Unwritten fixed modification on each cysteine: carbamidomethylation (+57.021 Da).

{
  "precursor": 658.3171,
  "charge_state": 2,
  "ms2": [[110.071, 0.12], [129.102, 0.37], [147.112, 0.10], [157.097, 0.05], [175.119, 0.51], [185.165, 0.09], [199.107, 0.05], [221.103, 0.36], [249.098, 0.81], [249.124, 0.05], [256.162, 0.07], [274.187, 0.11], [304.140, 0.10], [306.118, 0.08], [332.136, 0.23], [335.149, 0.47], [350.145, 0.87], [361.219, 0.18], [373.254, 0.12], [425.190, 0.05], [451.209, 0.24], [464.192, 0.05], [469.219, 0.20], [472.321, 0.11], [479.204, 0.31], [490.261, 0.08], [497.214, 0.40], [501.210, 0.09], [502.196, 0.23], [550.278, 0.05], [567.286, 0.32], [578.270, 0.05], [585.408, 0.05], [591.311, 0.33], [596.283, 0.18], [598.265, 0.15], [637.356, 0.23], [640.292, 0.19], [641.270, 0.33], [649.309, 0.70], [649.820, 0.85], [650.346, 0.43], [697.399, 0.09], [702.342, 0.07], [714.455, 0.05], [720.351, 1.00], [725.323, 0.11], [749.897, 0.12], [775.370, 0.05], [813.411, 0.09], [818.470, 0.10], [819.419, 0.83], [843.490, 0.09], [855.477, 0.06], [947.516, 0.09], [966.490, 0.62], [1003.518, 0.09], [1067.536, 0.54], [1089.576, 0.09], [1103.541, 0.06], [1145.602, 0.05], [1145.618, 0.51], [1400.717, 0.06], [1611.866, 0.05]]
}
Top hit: [Gln->pyro-Glu]-QHTFVETESVR
How sure: 0.99
Modifications: cyclisation to pyroglutamate on the N-terminus
Cleavages seen: 9 of 10
Marked peaks: H immonium at 110.071; y1 at 175.119; a2 at 221.103; b2 at 249.098; int. TF at 249.124; y2 at 274.187; b3-H2O at 332.136; b3 at 350.145; y3 at 361.219; a4 at 469.219; b4-H2O at 479.204; y4 at 490.261; b4 at 497.214; b5-H2O at 578.270; y5 at 591.311; b5 at 596.283; parent-H2O++ at 649.309; y6-H2O at 702.342; y6 at 720.351; b6 at 725.323; y7 at 819.419; y8 at 966.490; y9 at 1067.536

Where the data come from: The sample was taken from Nematostella vectensis. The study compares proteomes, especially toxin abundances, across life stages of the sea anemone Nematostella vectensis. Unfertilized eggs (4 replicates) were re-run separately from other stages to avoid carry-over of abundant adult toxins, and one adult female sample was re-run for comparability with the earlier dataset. Enzyme used for proteolysis: trypsin. Mass spectrometer: Q Exactive. The software merged each recognised isotope cluster into one peak at charge 1.